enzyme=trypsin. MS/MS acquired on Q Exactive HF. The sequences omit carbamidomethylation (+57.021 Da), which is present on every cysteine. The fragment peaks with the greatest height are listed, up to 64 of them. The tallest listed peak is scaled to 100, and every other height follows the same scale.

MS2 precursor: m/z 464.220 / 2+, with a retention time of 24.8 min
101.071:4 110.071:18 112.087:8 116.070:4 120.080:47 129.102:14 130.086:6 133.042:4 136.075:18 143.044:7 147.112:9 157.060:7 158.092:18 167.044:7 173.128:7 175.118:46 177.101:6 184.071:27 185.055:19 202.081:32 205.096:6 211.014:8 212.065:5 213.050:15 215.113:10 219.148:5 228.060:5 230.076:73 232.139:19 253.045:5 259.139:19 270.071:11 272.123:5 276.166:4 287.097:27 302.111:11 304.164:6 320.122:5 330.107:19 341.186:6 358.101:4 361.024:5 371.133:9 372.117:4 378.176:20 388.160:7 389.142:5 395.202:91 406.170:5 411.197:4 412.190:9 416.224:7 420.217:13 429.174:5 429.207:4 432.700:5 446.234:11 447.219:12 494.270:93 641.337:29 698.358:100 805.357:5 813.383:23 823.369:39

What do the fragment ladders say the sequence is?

Neutral precursor mass: 926.425 Da, from m/z 464.220 at charge 2+.

y series, C-terminal residue first, counted from water plus a proton (19.018):
y1 175.118: +156.100 = R
y2 232.139: +57.021 = G
y3 395.202: +163.063 = Y
y4 494.270: +99.068 = V
y5 641.337: +147.067 = F
y6 698.358: +57.021 = G
y7 813.383: +115.025 = D
What remains between the final y ion and the whole peptide (MH+)? 114.05 = N

b-ion series, N-terminus onward, starting at 1.007 (a proton):
b2 230.076: +229.069 = a gap consistent with D + N
b3 287.097: +57.021 = G

NDGFVYGR is the matched peptide, and its calculated mass is 926.425 Da.

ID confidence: near certain, 99%
Fragment assignments: {"y(1)": 175.118, "y(2)": 232.139, "y(3)": 395.202, "y(4)": 494.270, "y(5)": 641.337, "y(6)": 698.358, "y(7)": 813.383, "b(2)": 230.076, "b(3)": 287.097, "y(1)-17": 158.092, "y(2)-17": 215.113, "y(3)-17": 378.176, "b(2)-18": 212.065, "b(2)-17": 213.050, "b(3)-17": 270.071, "a(2)": 202.081, "internal-GF-28": 177.101, "internal-GF": 205.096, "internal-GFV": 304.164, "internal-DGF": 320.122, "immonium R-17": 112.087, "immonium F": 120.080, "immonium Y": 136.075}